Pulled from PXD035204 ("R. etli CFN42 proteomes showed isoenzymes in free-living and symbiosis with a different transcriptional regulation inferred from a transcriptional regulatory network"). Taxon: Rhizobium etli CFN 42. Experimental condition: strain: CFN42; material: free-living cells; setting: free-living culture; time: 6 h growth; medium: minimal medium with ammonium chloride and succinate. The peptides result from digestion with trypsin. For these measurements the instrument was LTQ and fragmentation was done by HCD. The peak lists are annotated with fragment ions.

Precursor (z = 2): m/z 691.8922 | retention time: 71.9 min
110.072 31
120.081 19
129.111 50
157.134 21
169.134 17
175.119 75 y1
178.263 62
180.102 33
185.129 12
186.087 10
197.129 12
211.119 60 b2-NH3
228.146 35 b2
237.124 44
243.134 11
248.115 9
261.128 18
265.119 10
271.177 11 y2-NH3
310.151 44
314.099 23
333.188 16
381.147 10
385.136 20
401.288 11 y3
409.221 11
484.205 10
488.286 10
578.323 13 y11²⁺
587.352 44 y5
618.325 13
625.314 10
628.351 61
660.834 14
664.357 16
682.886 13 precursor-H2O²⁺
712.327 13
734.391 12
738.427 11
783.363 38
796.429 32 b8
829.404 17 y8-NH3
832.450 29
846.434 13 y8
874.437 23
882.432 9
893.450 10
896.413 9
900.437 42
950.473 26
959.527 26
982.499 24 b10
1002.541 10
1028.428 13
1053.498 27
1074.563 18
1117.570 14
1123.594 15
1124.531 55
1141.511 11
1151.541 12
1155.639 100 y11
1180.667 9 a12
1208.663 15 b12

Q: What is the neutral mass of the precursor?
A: Taking the proton mass 1.00728 off the m/z and then multiplying by 2 gives 1381.770 Da.

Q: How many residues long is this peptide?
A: Residues: 13.

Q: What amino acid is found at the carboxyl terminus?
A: R = arginine.

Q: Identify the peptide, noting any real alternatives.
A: ARPVLGSN[Deamidated]GEIIR
Probability correct: 0.98
Close rivals: n/a

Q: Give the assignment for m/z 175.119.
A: At m/z 175.119: y1, corresponding to the last residue (R), charge 1+.

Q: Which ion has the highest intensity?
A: The ion observed at m/z 1155.639 is y11. It represents the last 11 residues (PVLGSNGEIIR), charge 1+.